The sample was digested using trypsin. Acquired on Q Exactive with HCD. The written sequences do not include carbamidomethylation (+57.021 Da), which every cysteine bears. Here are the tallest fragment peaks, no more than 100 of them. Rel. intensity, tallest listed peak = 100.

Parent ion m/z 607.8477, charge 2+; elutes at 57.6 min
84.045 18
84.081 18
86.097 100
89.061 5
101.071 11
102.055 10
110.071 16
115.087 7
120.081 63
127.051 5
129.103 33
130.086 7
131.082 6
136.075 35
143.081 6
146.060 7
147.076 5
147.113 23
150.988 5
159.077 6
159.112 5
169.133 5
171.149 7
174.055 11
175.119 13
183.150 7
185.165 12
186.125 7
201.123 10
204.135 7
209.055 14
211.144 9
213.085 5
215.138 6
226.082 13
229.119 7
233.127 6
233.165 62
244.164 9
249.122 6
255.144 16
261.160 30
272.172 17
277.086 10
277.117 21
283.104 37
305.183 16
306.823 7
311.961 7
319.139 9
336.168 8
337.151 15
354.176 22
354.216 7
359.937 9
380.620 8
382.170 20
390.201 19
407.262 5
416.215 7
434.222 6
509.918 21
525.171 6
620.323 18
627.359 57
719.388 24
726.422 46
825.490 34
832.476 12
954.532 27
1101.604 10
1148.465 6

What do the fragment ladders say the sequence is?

Converting the precursor at m/z 607.8477 (2+) to neutral mass gives 1213.681 Da.

y series (read from the C-terminus; start 19.018, water plus a proton):
y1 175.119: +156.101 = R
y2 272.172: +97.053 = P
y ion 627.359: +355.187 = an open gap
y ion 726.422: +99.063 = V
y ion 825.490: +99.068 = V
y ion 954.532: +129.042 = E
y ion 1101.604: +147.072 = F
What remains between the final y ion and the whole peptide (MH+)? 113.08 = L/I

b ions in order from the N-terminus, measured from a proton (1.007):
b2 261.160: +260.153 = a gap (could be F + L/I, in either order)
b3 390.201: +129.041 = E

Sequence with mass gaps: LFEVV[gap 355.187]PR. L stands for leucine or isoleucine, which have the same mass.

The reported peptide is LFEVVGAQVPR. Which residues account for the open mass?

- GAQV: calculated 355.186, observed 355.187
Whole peptide: calculated 1213.682 Da, measured 1213.681.

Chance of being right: 99%
Interpreted peaks:
84.045 → imm. E-H2O
86.097 → imm. L/I
101.071 → imm. Q
102.055 → imm. E
120.081 → imm. F
175.119 → y(1)
201.123 → int(EV-CO)
229.119 → int(EV)
233.165 → a(2)
249.122 → int(FE-CO)
255.144 → y(2)-NH3
261.160 → b(2)
272.172 → y(2)
277.117 → int(FE)
354.216 → y(3)-NH3
390.201 → b(3)
627.359 → y(6)
726.422 → y(7)
825.490 → y(8)
954.532 → y(9)
1101.604 → y(10)